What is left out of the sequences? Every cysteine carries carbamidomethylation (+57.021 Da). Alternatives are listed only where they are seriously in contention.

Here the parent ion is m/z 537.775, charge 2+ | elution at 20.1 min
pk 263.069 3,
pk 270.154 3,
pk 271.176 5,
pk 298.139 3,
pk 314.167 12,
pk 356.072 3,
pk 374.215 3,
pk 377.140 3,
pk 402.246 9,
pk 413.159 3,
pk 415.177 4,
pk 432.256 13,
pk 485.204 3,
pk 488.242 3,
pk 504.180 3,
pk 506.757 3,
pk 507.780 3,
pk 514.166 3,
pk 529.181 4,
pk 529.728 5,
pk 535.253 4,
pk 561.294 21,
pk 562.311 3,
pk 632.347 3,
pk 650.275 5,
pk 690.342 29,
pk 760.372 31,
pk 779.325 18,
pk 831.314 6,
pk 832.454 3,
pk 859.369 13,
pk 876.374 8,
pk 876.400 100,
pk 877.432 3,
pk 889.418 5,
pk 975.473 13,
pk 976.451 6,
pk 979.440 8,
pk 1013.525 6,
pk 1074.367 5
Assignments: y4+ (432.256), y5+ (561.294), y6+ (690.342), y8+ (876.400), y9+ (975.473), y9++ (488.242), b3+ (314.167), y2-NH3+ (271.176), y8-NH3+ (859.369)
Best hit: VVDAEESGLR [secure, 99%]
Chemical formula: C44H75N13O18; Calculated mass: 1073.5353 Da; Matched intensity: 55%; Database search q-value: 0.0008; Residues the ladder does not order: S7-R10

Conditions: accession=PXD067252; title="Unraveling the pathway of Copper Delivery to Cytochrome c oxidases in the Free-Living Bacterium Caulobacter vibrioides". The sample was prepared from Caulobacter vibrioides NA1000. Experimental condition: strain: NA1000; material: whole cells. The protease used was trypsin. Tandem mass spectra were obtained on timsTOF Pro.